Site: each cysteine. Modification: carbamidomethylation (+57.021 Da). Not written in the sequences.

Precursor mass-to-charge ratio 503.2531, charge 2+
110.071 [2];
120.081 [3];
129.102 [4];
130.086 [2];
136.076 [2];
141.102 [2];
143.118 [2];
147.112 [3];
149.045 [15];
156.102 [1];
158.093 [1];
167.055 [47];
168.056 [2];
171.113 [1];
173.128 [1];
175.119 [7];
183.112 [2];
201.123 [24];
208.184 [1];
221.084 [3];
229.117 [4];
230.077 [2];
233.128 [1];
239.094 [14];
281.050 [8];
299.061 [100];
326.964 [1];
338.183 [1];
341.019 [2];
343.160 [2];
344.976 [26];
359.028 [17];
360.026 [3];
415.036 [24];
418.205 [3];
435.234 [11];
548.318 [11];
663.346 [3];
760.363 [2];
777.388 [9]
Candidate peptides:
- DLNDLPYR | fairly confident
- DINDLPYR | doubtful
Leucine and isoleucine cannot be told apart here.
PTMs: none | Monoisotopic mass: 1004.4927 Da | Precursor error: -1.1 ppm | Measured neutral mass: 1004.492 Da
Peak labels, assuming the first:
| m/z | ion |
|---|---|
| 136.076 | imm Y |
| 158.093 | y1-NH3 |
| 175.119 | y1 |
| 201.123 | a2 |
| 229.117 | b2 |
| 338.183 | y2 |
| 343.160 | b3 |
| 418.205 | y3-NH3 |
| 435.234 | y3 |
| 548.318 | y4 |
| 663.346 | y5 |
| 760.363 | y6-NH3 |
| 777.388 | y6 |

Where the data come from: Protein digestion was performed with trypsin. Instrument: Q Exactive, HCD.